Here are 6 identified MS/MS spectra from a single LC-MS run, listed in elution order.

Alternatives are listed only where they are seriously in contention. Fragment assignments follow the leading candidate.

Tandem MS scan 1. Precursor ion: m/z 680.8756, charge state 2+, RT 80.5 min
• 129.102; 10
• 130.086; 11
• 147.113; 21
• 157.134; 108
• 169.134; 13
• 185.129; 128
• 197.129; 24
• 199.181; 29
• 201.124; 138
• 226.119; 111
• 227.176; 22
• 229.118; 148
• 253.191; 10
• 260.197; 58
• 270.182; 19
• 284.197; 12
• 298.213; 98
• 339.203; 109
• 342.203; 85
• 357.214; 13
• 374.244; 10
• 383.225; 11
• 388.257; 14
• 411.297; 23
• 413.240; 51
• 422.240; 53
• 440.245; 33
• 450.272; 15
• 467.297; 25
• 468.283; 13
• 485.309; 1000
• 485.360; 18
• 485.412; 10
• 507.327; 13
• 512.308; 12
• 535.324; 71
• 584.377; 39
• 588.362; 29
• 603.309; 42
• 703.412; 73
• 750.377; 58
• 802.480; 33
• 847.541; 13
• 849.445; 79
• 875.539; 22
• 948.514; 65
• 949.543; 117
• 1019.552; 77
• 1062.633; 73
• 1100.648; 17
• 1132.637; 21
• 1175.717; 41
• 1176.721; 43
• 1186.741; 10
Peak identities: 383.225 -> y3, 440.245 -> y4, 603.309 -> y5, 750.377 -> y6, 849.445 -> y7, 948.514 -> y8, 1019.552 -> y9, 1132.637 -> y10, 229.118 -> b2, 342.203 -> b3, 413.240 -> b4, 512.308 -> b5, 422.240 -> y4-H2O, 201.124 -> a2, 270.182 -> internal AVV, 284.197 -> internal LAV, 298.213 -> internal LLA
Proposed peptides: {"DLLAVVFYGTEK[+6.0201]": "99%"}
Calculated mass: 1359.7381 Da; Mass error: -1.1 ppm; Species: Homo sapiens; Order not shown by the fragments: D1-L2, T10-K12

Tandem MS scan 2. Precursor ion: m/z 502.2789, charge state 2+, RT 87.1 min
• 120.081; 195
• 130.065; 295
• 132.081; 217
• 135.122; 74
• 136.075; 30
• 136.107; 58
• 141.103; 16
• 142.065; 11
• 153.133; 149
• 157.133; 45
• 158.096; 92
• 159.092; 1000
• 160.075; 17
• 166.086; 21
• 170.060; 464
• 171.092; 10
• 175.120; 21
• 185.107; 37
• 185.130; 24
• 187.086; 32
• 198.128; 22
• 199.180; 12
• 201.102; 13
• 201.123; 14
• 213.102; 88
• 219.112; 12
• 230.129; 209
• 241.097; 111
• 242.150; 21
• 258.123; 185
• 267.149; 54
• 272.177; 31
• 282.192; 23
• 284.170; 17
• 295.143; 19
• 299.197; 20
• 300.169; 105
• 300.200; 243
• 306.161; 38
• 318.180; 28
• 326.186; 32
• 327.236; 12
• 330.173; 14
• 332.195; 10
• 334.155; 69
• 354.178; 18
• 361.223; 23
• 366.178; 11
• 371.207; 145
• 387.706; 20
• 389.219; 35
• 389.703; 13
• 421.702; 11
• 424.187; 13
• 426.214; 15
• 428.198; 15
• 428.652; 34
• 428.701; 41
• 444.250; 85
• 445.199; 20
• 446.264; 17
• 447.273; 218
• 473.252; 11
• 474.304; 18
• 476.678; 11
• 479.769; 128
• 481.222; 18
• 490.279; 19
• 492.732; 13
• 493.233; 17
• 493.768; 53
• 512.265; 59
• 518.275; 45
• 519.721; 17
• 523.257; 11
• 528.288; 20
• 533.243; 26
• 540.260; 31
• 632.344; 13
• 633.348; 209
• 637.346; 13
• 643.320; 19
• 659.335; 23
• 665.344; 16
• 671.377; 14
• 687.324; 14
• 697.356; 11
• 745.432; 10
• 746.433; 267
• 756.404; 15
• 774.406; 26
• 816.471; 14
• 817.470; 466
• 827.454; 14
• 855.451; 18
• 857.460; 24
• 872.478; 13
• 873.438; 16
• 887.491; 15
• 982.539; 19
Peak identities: 153.133 -> y1, 300.200 -> y2, 447.273 -> y3, 633.348 -> y4, 746.433 -> y5, 817.470 -> y6, 258.123 -> b2, 371.207 -> b3, 135.122 -> y1-H2O, 136.107 -> y1-NH3, 282.192 -> y2-H2O, 230.129 -> a2, 493.768 -> p-NH3++, 157.133 -> internal AL-CO, 185.130 -> internal AL, 267.149 -> internal FF-CO, 272.177 -> internal LW-CO, 295.143 -> internal FF, 300.169 -> internal LW, 306.161 -> internal WF-CO, 334.155 -> internal WF, 481.222 -> internal WFF, 518.275 -> internal ALWF, 120.081 -> imm(F), 159.092 -> imm(W)
Proposed peptides: {"WALWFFK[+6.0201]": "99%"}
Calculated mass: 1002.5423 Da; Mass error: +1.0 ppm; Order not shown by the fragments: none

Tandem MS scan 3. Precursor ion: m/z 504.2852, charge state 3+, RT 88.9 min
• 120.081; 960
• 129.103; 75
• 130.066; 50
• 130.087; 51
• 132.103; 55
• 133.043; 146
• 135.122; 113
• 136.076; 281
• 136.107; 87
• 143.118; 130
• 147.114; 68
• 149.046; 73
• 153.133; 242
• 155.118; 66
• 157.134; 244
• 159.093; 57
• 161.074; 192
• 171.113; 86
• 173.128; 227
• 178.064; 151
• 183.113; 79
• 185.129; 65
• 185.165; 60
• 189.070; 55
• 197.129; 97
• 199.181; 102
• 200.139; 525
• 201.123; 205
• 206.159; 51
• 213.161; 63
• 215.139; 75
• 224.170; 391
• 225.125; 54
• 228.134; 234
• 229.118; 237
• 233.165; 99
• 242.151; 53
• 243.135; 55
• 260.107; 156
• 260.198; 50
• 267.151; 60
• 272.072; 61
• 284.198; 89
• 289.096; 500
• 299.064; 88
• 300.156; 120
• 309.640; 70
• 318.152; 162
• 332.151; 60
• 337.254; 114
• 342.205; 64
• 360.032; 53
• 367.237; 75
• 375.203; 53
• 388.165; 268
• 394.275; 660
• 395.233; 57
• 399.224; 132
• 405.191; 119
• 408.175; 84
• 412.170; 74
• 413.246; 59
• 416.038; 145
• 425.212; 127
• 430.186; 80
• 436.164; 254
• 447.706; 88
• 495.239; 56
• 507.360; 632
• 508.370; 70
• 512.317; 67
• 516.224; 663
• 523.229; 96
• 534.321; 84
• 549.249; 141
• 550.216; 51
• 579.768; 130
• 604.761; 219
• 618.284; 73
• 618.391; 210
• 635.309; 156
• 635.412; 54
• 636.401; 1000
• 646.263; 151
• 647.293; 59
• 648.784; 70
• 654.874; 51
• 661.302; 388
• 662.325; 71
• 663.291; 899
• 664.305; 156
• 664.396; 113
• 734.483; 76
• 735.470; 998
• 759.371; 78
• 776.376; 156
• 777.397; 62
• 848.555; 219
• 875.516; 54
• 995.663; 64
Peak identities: 153.133 -> y1, 224.170 -> y2, 337.254 -> y3, 394.275 -> y4, 507.360 -> y5, 636.401 -> y6, 735.470 -> y7, 848.555 -> y8, 228.134 -> b2, 388.165 -> b3, 516.224 -> b4, 663.291 -> b5, 776.376 -> b6, 135.122 -> y1-H2O, 136.107 -> y1-NH3, 206.159 -> y2-H2O, 618.391 -> y6-H2O, 646.263 -> b5-NH3, 200.139 -> a2, 143.118 -> internal IG-CO, 157.134 -> internal LA-CO, 171.113 -> internal IG, 185.129 -> internal LA, 185.165 -> internal LV-CO, 201.123 -> internal VE-CO, 213.161 -> internal LV, 215.139 -> internal EI-CO, 225.125 -> internal EI-H2O, 229.118 -> internal VE, 242.151 -> internal GLA, 243.135 -> internal EI, 284.198 -> internal IGL, 289.096 -> internal C[+57.0215]Q, 300.156 -> internal EIG, 342.205 -> internal LVE, 399.224 -> internal VEIG, 413.246 -> internal EIGL, 436.164 -> internal C[+57.0215]QF, 549.249 -> internal IC[+57.0215]QF, 120.081 -> imm(F), 133.043 -> imm(C(cam)), 508.370 -> y5 iso1, 664.305 -> b5 iso1
Proposed peptides: {"NIC[+57.0215]QFLVEIGLAK[+6.0201]": "99%"}
Calculated mass: 1509.8321 Da; Mass error: +1.1 ppm; Species: Homo sapiens; Order not shown by the fragments: N1-I2

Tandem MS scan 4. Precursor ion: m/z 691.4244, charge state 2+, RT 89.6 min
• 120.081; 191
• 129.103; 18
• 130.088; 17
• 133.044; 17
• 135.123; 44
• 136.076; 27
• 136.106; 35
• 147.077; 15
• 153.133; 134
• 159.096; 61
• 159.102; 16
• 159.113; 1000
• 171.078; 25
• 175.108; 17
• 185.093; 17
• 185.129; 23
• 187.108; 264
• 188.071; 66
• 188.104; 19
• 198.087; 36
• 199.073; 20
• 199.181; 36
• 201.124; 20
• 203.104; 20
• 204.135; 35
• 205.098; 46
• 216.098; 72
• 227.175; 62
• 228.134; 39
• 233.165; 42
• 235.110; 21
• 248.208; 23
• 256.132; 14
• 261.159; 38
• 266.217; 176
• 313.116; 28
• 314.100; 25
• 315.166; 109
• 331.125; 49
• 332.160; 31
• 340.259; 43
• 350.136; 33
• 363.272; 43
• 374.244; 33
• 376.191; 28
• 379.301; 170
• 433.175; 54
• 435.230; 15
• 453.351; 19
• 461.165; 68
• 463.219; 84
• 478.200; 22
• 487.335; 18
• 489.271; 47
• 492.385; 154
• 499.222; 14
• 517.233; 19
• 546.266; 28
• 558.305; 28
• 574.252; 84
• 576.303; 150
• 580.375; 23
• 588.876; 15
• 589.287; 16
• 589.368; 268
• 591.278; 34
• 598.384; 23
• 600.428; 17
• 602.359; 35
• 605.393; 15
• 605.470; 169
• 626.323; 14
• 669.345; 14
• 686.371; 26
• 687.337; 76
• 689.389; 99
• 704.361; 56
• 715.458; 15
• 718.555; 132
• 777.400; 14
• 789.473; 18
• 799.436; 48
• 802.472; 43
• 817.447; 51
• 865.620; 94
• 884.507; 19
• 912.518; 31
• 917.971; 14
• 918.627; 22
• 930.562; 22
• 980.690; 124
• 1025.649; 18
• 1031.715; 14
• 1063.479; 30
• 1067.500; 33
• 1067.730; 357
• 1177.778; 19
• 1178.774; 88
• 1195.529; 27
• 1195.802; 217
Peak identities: 153.133 -> y1, 266.217 -> y2, 379.301 -> y3, 492.385 -> y4, 605.470 -> y5, 718.555 -> y6, 865.620 -> y7, 187.108 -> b2, 315.166 -> b3, 135.123 -> y1-H2O, 136.106 -> y1-NH3, 248.208 -> y2-H2O, 589.368 -> y10-H2O++, 159.113 -> a2, 188.104 -> internal QS-CO, 198.087 -> internal QS-H2O, 199.181 -> internal LL-CO, 216.098 -> internal QS, 227.175 -> internal LL, 228.134 -> internal VQ, 233.165 -> internal FL-CO, 261.159 -> internal FL, 313.116 -> internal QSD-H2O, 331.125 -> internal QSD, 340.259 -> internal LLI, 350.136 -> internal SDF, 374.244 -> internal FLL, 376.191 -> internal DFL, 453.351 -> internal LLII, 463.219 -> internal SDFL, 478.200 -> internal QSDF, 487.335 -> internal FLLI, 489.271 -> internal DFLL, 120.081 -> imm(F)
Proposed peptides: {"SVQSDFLLIILK[+6.0201]": "99%"}
Calculated mass: 1380.8324 Da; Mass error: +1.3 ppm; Species: Homo sapiens; Order not shown by the fragments: S1-V2, S4-D5

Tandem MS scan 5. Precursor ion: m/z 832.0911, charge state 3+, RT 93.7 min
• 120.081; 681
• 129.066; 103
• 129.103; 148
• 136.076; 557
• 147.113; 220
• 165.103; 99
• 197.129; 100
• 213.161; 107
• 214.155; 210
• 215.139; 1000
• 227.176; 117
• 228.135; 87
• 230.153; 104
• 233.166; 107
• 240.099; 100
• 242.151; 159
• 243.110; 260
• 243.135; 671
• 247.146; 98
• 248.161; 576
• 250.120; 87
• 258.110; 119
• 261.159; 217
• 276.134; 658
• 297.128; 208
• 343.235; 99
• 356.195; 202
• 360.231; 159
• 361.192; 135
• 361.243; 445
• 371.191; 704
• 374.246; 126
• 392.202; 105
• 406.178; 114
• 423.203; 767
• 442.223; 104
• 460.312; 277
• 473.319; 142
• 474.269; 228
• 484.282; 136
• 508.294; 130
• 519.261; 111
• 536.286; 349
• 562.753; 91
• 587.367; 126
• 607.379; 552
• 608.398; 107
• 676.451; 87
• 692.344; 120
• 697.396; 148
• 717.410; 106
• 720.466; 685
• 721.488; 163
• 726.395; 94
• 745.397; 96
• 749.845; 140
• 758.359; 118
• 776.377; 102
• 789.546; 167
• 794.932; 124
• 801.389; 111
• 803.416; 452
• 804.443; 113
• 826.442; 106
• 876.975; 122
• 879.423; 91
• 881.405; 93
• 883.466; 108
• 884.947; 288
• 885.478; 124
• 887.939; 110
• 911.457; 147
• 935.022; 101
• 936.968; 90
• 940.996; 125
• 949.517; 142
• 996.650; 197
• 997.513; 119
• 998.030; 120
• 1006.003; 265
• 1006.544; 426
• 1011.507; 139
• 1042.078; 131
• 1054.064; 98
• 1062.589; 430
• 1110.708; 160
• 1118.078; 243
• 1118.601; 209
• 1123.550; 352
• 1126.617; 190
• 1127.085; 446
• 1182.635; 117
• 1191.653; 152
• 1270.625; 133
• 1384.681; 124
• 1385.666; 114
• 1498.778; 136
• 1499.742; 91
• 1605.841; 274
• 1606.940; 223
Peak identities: 147.113 -> y1, 248.161 -> y2, 361.243 -> y3, 460.312 -> y4, 607.379 -> y5, 720.466 -> y6, 1605.841 -> y13, 803.416 -> y13++, 884.947 -> y14++, 1006.003 -> y16++, 243.135 -> b2, 371.191 -> b3, 484.282 -> b4, 726.395 -> b6, 129.103 -> y1-H2O, 230.153 -> y2-H2O, 343.235 -> y3-H2O, 1118.078 -> y18-NH3++, 215.139 -> a2, 213.161 -> internal VL, 214.155 -> internal QL-CO, 227.176 -> internal LI, 228.135 -> internal LN, 233.166 -> internal IF-CO, 240.099 -> internal EQ-H2O, 242.151 -> internal QL, 243.110 -> internal NQ, 247.146 -> internal FV, 258.110 -> internal EQ, 261.159 -> internal IF, 356.195 -> internal QLN, 360.231 -> internal IFV, 374.246 -> internal LIF, 406.178 -> internal NQY, 473.319 -> internal LIFV, 519.261 -> internal LNQY, 120.081 -> imm(F), 136.076 -> imm(Y)
Proposed peptides: {"LEQLNQYPDFNNYLIFVLTK, carrying a sodium ion in place of a proton (+21.982 Da) at an undetermined site": "90%"}
Species: Homo sapiens

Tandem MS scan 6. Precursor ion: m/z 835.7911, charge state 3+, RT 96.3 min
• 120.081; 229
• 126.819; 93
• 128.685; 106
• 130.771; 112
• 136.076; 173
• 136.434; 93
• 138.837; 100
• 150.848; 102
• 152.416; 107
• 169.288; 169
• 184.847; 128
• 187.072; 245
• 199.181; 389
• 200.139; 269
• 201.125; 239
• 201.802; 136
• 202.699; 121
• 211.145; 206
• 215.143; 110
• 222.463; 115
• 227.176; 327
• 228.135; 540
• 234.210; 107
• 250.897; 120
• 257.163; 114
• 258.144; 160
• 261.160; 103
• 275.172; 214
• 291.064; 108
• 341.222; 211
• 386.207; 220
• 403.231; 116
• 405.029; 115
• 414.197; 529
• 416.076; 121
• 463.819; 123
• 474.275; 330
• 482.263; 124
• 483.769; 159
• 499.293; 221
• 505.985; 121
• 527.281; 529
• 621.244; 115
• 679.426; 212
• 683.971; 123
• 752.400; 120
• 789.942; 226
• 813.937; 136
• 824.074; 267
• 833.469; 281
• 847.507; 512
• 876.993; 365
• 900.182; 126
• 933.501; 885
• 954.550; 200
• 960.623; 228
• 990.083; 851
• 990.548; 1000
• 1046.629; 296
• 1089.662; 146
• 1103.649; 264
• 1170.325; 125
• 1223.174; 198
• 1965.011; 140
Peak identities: 275.172 -> y2, 403.231 -> y3, 474.275 -> y4, 847.507 -> y7, 960.623 -> y8, 1089.662 -> y9, 789.942 -> y13++, 833.469 -> y14++, 876.993 -> y15++, 933.501 -> y16++, 990.083 -> y17++, 1046.629 -> y18++, 1103.649 -> y19++, 187.072 -> b2, 414.197 -> b4, 527.281 -> b5, 257.163 -> y2-H2O, 258.144 -> y2-NH3, 386.207 -> y3-NH3, 499.293 -> a5, 199.181 -> internal II-CO, 200.139 -> internal LN-CO, 201.125 -> internal LS, 227.176 -> internal II, 228.135 -> internal LN, 261.160 -> internal LF, 341.222 -> internal LNI, 120.081 -> imm(F)
Proposed peptides: {"ADLNIILSSPEQLELFLLAQQK + a sodium ion in place of a proton (+21.982 Da) (site open)": "90%"}
Species: Homo sapiens

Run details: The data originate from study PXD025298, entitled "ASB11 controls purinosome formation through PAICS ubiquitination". Sample origin: Homo sapiens. The study asks how the E3 ligase adaptor ASB11 controls purinosome formation through ubiquitination of the purine synthesis enzyme PAICS. Cells overexpressing ASB11 (heavy SILAC) or an empty vector (light SILAC) were treated with MG132 and mixed, and ubiquitinated peptides were enriched to map ASB11 substrates. Recorded for this sample: material: kidney cells; treatment: proteasome inhibitor MG132; dose: 1 mM; time: 16 hours; medium: SILAC DMEM with 10% dialyzed fetal bovine serum; extract: K-ε-GG ubiquitin remnant peptide enrichment; method: SILAC (heavy Arg10/Lys6 vs light), Orbitrap Elite; silac mix: ASB11 overexpression (heavy) vs empty vector (light). Protease used: trypsin. Fragmentation = HCD.